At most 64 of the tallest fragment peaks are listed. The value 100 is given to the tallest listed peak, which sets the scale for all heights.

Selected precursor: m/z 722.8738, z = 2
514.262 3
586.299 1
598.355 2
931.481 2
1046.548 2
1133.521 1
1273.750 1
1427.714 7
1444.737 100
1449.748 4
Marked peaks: b4 = 514.262, y8 = 931.481, prec = 1444.737
Best hit: RELDESLQVAER, tentative, 60%
Precursor neutral mass: 1443.733 Da

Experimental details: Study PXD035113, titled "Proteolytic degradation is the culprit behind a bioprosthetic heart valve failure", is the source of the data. The sample is from Homo sapiens. Peptides were generated by digestion with trypsin. Spectra were acquired on maXis.